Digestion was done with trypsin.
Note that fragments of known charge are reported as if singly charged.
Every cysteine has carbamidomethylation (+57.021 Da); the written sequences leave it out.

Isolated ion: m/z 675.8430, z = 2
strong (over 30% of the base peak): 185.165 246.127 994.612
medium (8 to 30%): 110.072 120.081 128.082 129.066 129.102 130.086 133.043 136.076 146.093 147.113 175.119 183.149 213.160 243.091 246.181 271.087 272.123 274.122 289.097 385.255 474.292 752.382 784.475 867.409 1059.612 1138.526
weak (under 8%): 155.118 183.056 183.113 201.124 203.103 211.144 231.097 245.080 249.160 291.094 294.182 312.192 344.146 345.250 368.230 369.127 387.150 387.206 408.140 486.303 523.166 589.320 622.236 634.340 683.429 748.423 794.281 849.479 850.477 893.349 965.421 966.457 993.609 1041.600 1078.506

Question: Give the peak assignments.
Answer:
- y1, 147.113
- y2, 246.181
- y3, 345.250
- y4, 474.292
- y5, 589.320
- y6, 752.382
- y7, 867.409
- y10, 1138.526
- b2, 213.160
- y1-H2O, 129.102
- y1-NH3, 130.086
- a2, 185.165
- int(VGD), 272.123
- int(DEV), 344.146
- int(GDVD), 387.150
- int(YDE), 408.140
- int(DYDE), 523.166
- immonium Y, 136.076

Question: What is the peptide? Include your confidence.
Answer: LVGDVDYDEVVK (0.99)

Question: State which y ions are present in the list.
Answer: y1, y2, y3, y4, y5, y6, y7 and y10.